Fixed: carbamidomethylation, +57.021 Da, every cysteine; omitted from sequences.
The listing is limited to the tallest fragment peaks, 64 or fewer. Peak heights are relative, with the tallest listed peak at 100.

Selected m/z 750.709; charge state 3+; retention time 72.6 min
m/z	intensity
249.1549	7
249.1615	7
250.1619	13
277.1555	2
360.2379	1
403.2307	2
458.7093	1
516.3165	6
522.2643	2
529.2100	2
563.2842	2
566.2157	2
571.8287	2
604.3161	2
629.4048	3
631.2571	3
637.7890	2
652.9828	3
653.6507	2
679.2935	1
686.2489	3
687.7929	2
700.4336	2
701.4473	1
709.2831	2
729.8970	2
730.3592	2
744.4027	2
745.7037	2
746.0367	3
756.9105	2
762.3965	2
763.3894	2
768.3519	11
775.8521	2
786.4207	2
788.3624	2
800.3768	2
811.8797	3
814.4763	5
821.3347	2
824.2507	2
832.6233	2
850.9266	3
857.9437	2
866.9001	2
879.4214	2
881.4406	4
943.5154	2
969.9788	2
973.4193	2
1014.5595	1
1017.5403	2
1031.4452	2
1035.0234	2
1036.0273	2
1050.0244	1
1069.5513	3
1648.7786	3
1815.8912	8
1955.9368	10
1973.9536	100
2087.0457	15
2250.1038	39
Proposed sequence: YIGTDENWEKAENAIINAAK
Match probability: 0.99
Formula: C99H152N26O34; Backbone bonds with an ion: 13 of 19; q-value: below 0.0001; Protein match: Threonine--tRNA ligase (thrS, A5FP01); Position in protein: 432-451; Organism: Flavobacterium johnsoniae; Order not fixed by the main ion series: G3-T4, N7-E9, N17-K20
Fragment annotation: a2 = 249.1615, b2 = 277.1555, y4 = 403.2307, y5 = 516.3165, y11²⁺ = 571.8287, y6 = 629.4048, b6 = 679.2935, y7 = 700.4336, b13²⁺ = 775.8521, y14²⁺ = 786.4207, y8 = 814.4763, y15²⁺ = 850.9266, y9 = 943.5154, y10 = 1014.5595, y19-H2O²⁺ = 1035.0234, y16 = 1815.8912, y18-H2O = 1955.9368, y18 = 1973.9536, y19 = 2087.0457, p = 2250.1038

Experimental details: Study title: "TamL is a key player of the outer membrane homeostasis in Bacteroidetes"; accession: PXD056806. Sample organism: Flavobacterium johnsoniae. Experimental condition: medium: CYE medium. The peptides result from digestion with trypsin. Which instrument? timsTOF Pro.